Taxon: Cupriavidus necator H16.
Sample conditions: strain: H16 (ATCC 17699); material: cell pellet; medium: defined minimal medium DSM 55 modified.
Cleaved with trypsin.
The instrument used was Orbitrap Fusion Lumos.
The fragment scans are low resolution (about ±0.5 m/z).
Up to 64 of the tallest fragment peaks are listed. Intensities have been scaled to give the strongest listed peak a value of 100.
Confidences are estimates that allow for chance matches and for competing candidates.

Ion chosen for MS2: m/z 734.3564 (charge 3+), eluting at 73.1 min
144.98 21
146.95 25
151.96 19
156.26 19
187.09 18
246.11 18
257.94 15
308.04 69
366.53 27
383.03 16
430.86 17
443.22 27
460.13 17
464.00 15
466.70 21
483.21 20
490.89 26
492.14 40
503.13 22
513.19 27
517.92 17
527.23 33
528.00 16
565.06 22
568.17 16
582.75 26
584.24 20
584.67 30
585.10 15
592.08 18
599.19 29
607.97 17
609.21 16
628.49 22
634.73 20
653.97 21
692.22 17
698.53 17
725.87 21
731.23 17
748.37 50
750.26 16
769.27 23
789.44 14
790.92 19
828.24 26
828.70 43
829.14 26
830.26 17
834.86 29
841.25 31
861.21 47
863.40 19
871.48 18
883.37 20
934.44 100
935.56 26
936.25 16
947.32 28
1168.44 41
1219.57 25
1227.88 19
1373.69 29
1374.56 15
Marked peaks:
146.95  y1
246.11  y2
492.14  y4
748.37  y6
934.44  y8
1219.57  y11
1373.69  y13
947.32  y17²⁺
144.98  b2
308.04  b3
828.24  b7
527.23  b10²⁺
1168.44  b11
584.67  b11²⁺
634.73  b12²⁺
568.17  b5-H2O
935.56  y8 M+1
1374.56  y13 M+1
Likeliest peptide: SGYYDKNPGADVSVQQM[Oxidation]VVK
Match probability: 99%
Molecular formula: C95H149N25O33S; Calculated mass: 2200.0470 Da; Mass error: +0.2 ppm; Bonds covered: 11 of 19; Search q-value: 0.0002; Protein: sn-glycerol-3-phosphate-binding periplasmic protein UgpB (ugpB, Q0K995); Residues: 361-380; Order taken from the database: S1-G2, Y4-N7, P8-G9, S13-V14, M17-V18